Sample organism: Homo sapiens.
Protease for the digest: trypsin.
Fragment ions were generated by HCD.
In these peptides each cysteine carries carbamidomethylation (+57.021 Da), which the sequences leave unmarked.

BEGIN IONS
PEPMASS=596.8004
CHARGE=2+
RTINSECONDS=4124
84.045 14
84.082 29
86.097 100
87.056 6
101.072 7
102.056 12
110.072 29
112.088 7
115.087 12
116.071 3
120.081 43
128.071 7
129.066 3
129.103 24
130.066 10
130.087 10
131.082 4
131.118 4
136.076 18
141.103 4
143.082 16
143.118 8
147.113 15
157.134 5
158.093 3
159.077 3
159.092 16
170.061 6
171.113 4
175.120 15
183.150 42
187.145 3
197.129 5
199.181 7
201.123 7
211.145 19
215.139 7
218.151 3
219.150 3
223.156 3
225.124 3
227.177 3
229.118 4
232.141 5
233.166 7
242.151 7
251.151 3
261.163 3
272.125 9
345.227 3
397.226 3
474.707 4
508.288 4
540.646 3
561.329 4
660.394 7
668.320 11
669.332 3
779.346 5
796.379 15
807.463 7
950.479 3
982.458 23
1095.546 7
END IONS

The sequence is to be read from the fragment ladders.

Since the precursor at m/z 596.8004 has charge 2+, its neutral mass is 1191.586 Da.

Stepping through the y ions from the C-terminus, beginning from water plus a proton (19.018):
y1 175.120: +156.102 = R
y2 232.141: +57.021 = G
y3 345.227: +113.086 = L/I
y4 508.288: +163.061 = Y
y5 668.320: +160.032 = C(+57.02)
y6 796.379: +128.059 = Q
y7 982.458: +186.079 = W
y8 1095.546: +113.088 = L/I
Subtracting the last y ion from MH+: 97.05 = P

Stepping through the b ions from the N-terminus, beginning from a proton (1.007):
b2 211.145: +210.138 = a mass that would fit L/I + P
b3 397.226: +186.081 = W

Match = PLWQCYLGR, mass (calc.) = 1191.586 Da. The masses do not tell L from I, so that choice is not read from the ladders.

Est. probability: 99%
Ion assignments:
84.045 imm. Q-NH3
86.097 imm. L/I
101.072 imm. Q
112.088 imm. R-NH3
136.076 imm. Y
143.118 LG-CO internal
158.093 y1-NH3+
159.092 imm. W
171.113 LG internal
175.120 y1+
183.150 a2+
211.145 b2+
232.141 y2+
345.227 y3+
397.226 b3+
508.288 y4+
668.320 y5+
779.346 y6-NH3+
796.379 y6+
982.458 y7+
1095.546 y8+